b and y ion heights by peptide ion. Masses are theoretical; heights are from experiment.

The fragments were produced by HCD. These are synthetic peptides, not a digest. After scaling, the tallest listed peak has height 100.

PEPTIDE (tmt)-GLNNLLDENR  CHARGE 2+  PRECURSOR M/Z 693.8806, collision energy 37
175.119	47	y1
287.192	30	b1
289.162	71	y2
400.276	20	b2
418.204	100	y3
514.319	31	b3
533.231	12	y4
628.362	82	b4
646.315	9	y5
741.446	50	b5
759.400	9	y6
854.530	21	b6
873.442	9	y7
969.557	61	b7
987.485	15	y8
1098.599	15	b8
1100.569	7	y9

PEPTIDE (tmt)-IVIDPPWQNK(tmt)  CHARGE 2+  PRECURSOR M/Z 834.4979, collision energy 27
343.254	13	b1
376.276	3	y1
442.323	11	b2
490.319	3	y2
499.785	7	y6^2
555.407	10	b3
618.377	2	y3
670.434	100	b4
767.486	1	b5
804.457	2	y4
901.509	3	y5
998.562	75	y6
1113.589	5	y7
1226.673	4	y8
1325.741	4	y9

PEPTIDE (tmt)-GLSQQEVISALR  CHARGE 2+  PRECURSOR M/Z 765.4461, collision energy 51
175.119	100	y1
287.192	98	b1
288.203	13	y2
359.240	9	y3
400.276	69	b2
446.272	11	y4
487.308	72	b3
559.356	4	y5
615.366	69	b4
658.425	9	y6
743.425	50	b5
787.467	2	y7
872.468	41	b6
915.526	1	y8
971.536	4	b7
1130.616	1	y10

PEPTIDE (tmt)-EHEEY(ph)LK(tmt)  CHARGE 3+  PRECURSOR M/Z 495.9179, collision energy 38
248.639	34	b2^2
313.161	40	b3^2
359.213	76	b1
376.276	100	y1
377.682	52	b4^2
489.360	58	y2
496.272	97	b2
499.197	28	b5^2
564.270	3	y6^2
625.314	18	b3
732.389	25	y3
754.357	11	b4
861.432	5	y4
997.387	3	b5

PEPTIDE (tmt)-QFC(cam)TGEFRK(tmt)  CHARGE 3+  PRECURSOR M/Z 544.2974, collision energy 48
120.081	93	Imm-F
340.226	24	y3^2
358.229	100	b1
376.276	78	y1
433.258	3	y5^2
505.297	42	b2
637.332	28	y8^2
665.328	17	b3
766.376	5	b4
823.397	10	b5
865.509	5	y5
952.440	6	b6
966.557	4	y6
1099.508	4	b7
1126.588	4	y7

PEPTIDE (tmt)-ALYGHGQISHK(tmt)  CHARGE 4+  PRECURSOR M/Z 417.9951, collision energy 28
257.171	46	y2^2
300.687	21	y3^2
301.207	17	b1
345.868	67	y7^3
357.229	12	y4^2
364.875	17	y8^3
376.276	92	y1
386.221	25	b5^2
414.291	75	b2
414.732	17	b6^2
419.230	4	y9^3
421.258	4	y5^2
431.902	8	b10^3
449.769	100	y6^2
478.761	75	b7^2
513.335	42	y2
518.298	29	y7^2
535.303	25	b8^2
546.809	29	y8^2
577.355	29	b3
578.819	21	b9^2
600.367	25	y3
628.341	4	y9^2
634.376	79	b4
713.451	4	y4

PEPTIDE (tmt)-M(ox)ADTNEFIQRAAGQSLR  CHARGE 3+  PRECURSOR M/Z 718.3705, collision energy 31
175.119	64	y1
288.203	5	y2
375.235	4	y3
377.206	10	b1
429.749	2	y8^2
448.243	3	b2
493.778	3	y9^2
503.294	2	y4
550.320	4	y10^2
560.315	15	y5
563.270	22	b3
623.854	71	y11^2
631.352	19	y6
664.317	4	b4
688.376	84	y12^2
702.389	34	y7
726.361	8	b10^2
745.397	21	y13^2
761.880	3	b11^2
778.360	9	b5
795.921	100	y14^2
825.909	3	b13^2
853.434	16	y15^2
888.953	52	y16^2
907.403	29	b6
933.454	14	b15^2
989.996	13	b16^2
1054.471	13	b7
1167.555	6	b8

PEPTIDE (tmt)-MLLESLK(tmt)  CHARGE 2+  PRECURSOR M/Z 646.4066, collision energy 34
361.211	100	b1
376.276	85	y1
474.295	91	b2
489.360	37	y2
576.392	69	y3
587.379	54	b3
705.434	76	y4
716.421	67	b4
803.453	32	b5
818.518	69	y5
916.538	22	b6
931.603	95	y6

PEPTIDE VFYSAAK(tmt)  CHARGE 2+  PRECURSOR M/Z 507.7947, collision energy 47
247.144	41	b2
376.276	90	y1
447.313	100	y2
518.350	65	y3
605.382	84	y4
768.445	18	y5

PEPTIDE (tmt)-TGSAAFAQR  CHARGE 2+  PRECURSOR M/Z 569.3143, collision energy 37
175.119	60	y1
303.178	5	y2
331.218	11	b1
374.215	5	y3
388.239	6	b2
475.271	11	b3
521.283	5	y4
546.308	37	b4
592.320	8	y5
617.346	100	b5
663.357	9	y6
750.389	8	y7
764.414	69	b6
807.411	40	y8
835.451	40	b7
963.510	25	b8

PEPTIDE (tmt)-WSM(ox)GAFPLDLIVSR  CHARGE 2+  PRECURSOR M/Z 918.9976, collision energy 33
175.119	20	y1
262.151	8	y2
361.219	5	y3
416.250	42	b1
474.303	5	y4
503.282	21	b2
587.388	100	y5
650.317	7	b3
702.414	5	y6
707.338	2	b4
778.376	13	b5
912.551	29	y8
925.444	34	b6
1059.620	12	y9
1130.657	6	y10
1135.581	3	b8
1187.678	20	y11
1250.608	17	b9
1334.714	2	y12
1363.692	5	b10
1421.746	6	y13
1476.776	3	b11

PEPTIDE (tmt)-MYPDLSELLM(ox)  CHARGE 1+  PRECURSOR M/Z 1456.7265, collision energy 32
166.053	2	y1
279.137	3	y2
361.211	35	b1
524.274	72	b2
621.327	2	b3
736.354	100	b4
849.438	34	b5
933.460	6	y8
936.470	29	b6
1065.512	85	b7
1096.523	3	y9
1178.596	78	b8
1291.681	47	b9

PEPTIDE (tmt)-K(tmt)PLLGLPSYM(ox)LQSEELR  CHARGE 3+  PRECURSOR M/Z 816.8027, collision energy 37
175.119	11	y1
288.203	14	y2
294.218	11	b1^2
342.744	3	b2^2
399.286	24	b3^2
417.246	6	y3
455.828	28	b4^2
484.339	100	b5^2
540.881	53	b6^2
546.288	3	y4
587.428	35	b1
589.407	3	b7^2
632.923	14	b8^2
633.320	13	y5
684.481	1	b2
684.827	6	y11^2
714.455	6	b9^2
761.379	14	y6
787.973	5	b10^2
797.565	6	b3
874.463	17	y7
910.649	7	b4
967.670	24	b5
1021.498	3	y8
1080.755	17	b6
1184.562	2	y9
1264.839	1	b8
1271.594	3	y10
1368.646	7	y11

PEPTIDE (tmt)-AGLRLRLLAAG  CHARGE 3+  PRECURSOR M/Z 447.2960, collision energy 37
147.076	100	y2
218.114	8	y3
301.207	12	b1
314.211	38	b4^2
358.229	35	b2
370.753	8	b5^2
448.803	27	b6^2
471.313	27	b3
491.830	8	y9^2
505.345	23	b7^2
520.340	27	y10^2
561.887	50	b8^2
597.406	31	b9^2
600.383	15	y6
713.467	50	y7
740.498	4	b5